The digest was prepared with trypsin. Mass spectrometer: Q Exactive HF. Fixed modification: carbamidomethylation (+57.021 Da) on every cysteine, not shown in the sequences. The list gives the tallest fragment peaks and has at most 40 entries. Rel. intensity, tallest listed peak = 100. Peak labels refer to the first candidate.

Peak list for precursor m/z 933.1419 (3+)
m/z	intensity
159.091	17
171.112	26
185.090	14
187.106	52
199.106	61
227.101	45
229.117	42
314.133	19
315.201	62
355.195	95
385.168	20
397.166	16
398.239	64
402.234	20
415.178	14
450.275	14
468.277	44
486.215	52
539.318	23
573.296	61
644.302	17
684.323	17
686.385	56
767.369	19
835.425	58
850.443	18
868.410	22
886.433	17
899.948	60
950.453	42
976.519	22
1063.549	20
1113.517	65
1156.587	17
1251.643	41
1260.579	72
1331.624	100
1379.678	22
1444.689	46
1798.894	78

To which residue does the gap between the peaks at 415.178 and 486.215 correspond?
The residue matching the gap of 71.037 is alanine (A), residue mass 71.037.

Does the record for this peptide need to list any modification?
No, none to report.

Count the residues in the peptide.
Its length is 25 residues.

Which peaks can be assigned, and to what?
315.201: y(3)+, 402.234: y(4)+, 573.296: y(6)+, 835.425: y(8)+, 950.453: y(9)+, 1113.517: y(10)+, 1260.579: y(11)+, 1331.624: y(12)+, 1444.689: y(13)+, 1798.894: y(16)+, 899.948: y(16)++, 1063.549: y(19)++, 1156.587: y(20)++, 199.106: b(2)+, 415.178: b(4)+, 486.215: b(5)+, 886.433: b(8)+, 397.166: b(4)-H2O+, 767.369: b(7)-H2O+, 868.410: b(8)-H2O+, 171.112: a(2)+, 185.090: PS internal, 227.101: PE internal, 314.133: PSE internal, 355.195: PEK internal, 385.168: PSEA internal, 468.277: IPEK internal, 539.318: PEKLA internal, 686.385: PEKLAF internal, 159.091: Imm-W

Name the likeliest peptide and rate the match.
TPSEAWLTIPEKLAFYDYVGNSPAK
Confidence: 99%

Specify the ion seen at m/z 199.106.
The peak at m/z 199.106 is the ion b(2)+, which here means the first 2 residues (TP), charge 1+.

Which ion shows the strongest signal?
The annotation at m/z 1331.624 is y(12)+, which stands for the last 12 residues (AFYDYVGNSPAK), charge 1+.

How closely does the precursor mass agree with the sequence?
Against the calculated m/z of 933.1410, the error is +1.0 ppm.